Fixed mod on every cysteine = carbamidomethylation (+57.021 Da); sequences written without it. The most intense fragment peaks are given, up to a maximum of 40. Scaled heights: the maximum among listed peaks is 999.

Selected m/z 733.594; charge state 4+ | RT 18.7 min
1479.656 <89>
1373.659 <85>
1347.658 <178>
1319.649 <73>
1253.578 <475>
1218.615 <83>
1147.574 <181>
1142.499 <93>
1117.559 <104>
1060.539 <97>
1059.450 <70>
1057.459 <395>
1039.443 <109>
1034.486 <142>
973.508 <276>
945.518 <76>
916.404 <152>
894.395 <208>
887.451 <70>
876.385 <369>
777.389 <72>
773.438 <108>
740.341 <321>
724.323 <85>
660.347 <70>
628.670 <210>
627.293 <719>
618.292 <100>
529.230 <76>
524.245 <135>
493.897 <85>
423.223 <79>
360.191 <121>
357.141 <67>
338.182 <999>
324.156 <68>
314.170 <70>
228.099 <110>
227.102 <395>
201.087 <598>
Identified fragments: none made
First choice: none found
Precursor neutral mass: 2930.347 Da

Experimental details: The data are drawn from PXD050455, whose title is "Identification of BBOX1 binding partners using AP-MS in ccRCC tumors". Taxon: Homo sapiens. The sample: material: cell-derived xenograft tumor; extract: HA-agarose immunoprecipitate, tryptic digest. Protease: trypsin. Mass spectrometer Q Exactive HF, fragmentation HCD.